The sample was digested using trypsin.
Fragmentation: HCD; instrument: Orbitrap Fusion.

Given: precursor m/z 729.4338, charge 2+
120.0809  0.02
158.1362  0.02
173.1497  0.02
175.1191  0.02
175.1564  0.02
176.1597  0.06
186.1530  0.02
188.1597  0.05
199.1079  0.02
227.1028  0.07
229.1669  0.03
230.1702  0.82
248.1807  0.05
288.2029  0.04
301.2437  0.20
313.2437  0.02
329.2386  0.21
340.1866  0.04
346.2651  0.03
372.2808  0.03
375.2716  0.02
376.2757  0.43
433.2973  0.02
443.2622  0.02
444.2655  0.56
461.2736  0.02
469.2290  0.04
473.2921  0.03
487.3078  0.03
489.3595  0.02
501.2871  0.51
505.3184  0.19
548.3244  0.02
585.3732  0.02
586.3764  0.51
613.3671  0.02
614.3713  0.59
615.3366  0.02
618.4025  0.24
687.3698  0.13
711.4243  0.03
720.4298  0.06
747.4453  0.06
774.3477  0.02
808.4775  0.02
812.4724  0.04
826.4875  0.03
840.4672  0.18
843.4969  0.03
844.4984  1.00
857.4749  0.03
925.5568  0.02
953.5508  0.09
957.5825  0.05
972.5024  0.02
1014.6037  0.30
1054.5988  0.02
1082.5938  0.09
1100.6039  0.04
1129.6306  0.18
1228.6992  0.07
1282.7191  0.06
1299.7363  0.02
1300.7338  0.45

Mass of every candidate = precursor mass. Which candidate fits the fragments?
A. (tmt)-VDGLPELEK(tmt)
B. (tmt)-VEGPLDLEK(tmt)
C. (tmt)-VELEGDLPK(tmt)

Which one? A, (tmt)-VDGLPELEK(tmt). Matching b and y ions: 16 for A, 8 for B and 4 for C.

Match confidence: 0.99
Peak annotations: y1 = 376.2757; y2 = 505.3184; y3 = 618.4025; y4 = 747.4453; y5 = 844.4984; y6 = 957.5825; y7 = 1014.6037; y8 = 1129.6306; b1 = 329.2386; b2 = 444.2655; b3 = 501.2871; b4 = 614.3713; b5 = 711.4243; b6 = 840.4672; b7 = 953.5508; b8 = 1082.5938; y2-H2O = 487.3078; y5-H2O = 826.4875; a1 = 301.2437; a3 = 473.2921; a4 = 586.3764; a6 = 812.4724; a7 = 925.5568; a8 = 1054.5988; precursor-H2O^2+ = 720.4298; int(PE-CO) = 199.1079; int(PE) = 227.1028; int(LPE) = 340.1866; int(PELE) = 469.2290; intact tag = 230.1702